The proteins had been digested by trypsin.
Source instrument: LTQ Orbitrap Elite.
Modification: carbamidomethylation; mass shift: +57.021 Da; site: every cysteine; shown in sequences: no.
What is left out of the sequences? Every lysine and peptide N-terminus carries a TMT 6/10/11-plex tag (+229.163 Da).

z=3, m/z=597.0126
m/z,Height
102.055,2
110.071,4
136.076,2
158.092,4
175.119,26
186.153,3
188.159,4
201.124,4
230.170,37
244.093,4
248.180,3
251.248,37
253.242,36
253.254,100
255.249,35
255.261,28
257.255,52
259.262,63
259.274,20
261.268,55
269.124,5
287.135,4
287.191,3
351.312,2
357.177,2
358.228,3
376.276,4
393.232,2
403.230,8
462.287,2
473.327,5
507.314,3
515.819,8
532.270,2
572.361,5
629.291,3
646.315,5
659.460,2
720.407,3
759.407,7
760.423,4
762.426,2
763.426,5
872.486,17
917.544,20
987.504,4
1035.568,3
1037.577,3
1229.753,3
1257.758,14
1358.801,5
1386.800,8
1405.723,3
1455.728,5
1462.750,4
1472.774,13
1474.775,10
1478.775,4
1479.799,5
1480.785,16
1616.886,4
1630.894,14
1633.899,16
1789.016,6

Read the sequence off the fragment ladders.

With m/z 597.0126 and charge 3+, the precursor has a neutral mass of 1788.016 Da.

Beginning at water plus a proton (19.018), read the y ions from the C-terminus:
y1 175.119: +156.101 = R
y3 403.230: +228.111 = tentatively D + L/I, or E + V, or M + P, order unknown
y4 532.270: +129.040 = E
y5 646.315: +114.045 = N
y6 759.407: +113.092 = L/I
y7 872.486: +113.079 = L/I
y8 987.504: +115.018 = D
From the last y ion up to MH+: 801.52 = unidentified residues

We read the b series from the N-terminus, starting from a proton (1.007):
b1 287.191: +286.184 = G with the terminal +229.16
b2 358.228: +71.037 = A
b ion 917.544: +559.316 = unidentified residues
b ion 1257.758: +340.214 = unidentified residues
b ion 1386.800: +129.042 = E
From the last b ion to the whole peptide (MH+ - H2O): 384.21 = unidentified residues

Given the precursor mass, the b ion at 358.228 and the y ion at 987.504 break bonds that are 444.30 apart: tentatively K(+229.16) + S, order unknown

Combined: GA[gap 444.30]DLLNE[gap 228.111]R. These steps give only the mass of each gap. L = Leu or Ile.

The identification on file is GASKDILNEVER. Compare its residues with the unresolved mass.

Gap 444.30 -> SK[TMT6plex] (444.290)
Gap 228.111 -> VE (228.111)
Calculated mass 1788.015 Da; observed 1788.016 Da.

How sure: 99%
Peak annotations: imm(E) at 102.06; y_1-NH3 at 158.09; y_1 at 175.12; whole tag at 230.17; y_2-NH3 at 287.14; b_1 at 287.19; b_2 at 358.23; y_3 at 403.23; b_6 2+ at 515.82; y_4 at 532.27; b_7 2+ at 572.36; y_5-NH3 at 629.29; y_5 at 646.32; y_6 at 759.41; y_7 at 872.49; b_5 at 917.54; y_8 at 987.50; b_8 at 1257.76; a_9 at 1358.80; b_9 at 1386.80; precursor at 1789.02